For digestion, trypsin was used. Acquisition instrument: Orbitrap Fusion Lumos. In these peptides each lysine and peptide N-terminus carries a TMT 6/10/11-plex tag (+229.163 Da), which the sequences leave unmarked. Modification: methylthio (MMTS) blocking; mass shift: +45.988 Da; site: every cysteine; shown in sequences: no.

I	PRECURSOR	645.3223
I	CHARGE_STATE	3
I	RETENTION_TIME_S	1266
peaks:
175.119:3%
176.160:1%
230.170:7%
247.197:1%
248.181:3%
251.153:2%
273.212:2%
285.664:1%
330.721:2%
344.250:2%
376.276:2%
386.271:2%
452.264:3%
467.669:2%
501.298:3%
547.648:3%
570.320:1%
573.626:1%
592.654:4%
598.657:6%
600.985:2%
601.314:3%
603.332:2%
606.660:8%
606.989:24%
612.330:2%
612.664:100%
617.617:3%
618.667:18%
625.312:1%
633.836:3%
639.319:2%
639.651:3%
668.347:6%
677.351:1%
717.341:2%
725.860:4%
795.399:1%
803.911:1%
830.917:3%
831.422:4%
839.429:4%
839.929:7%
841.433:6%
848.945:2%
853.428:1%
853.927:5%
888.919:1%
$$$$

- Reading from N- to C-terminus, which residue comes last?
  R (arginine).

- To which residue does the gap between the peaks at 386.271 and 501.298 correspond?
  It works out to 115.027, which fits aspartate (D) (residue mass 115.027).

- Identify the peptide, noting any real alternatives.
  RDS(+79.97)FSENEKQR
Chance of being right: 0.98

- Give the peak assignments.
  y1 (175.12), y3(2+) (330.72), y5(2+) (452.26), y8(2+) (633.84), y9(2+) (717.34), b1 (386.27), b2 (501.30), b2(2+) (251.15), y9-H3PO4(2+) (668.35), y10-H3PO4(2+) (725.86), b3-H3PO4 (570.32), b3-H3PO4(2+) (285.66), p-H3PO4(3+) (612.66), p-H2O(3+) (639.32), p-NH3(3+) (639.65), cleaved tag (230.17)

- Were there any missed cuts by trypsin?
  2 missed: after R1 and K9.

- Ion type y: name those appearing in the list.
  y1, y3, y5, y8 and y9.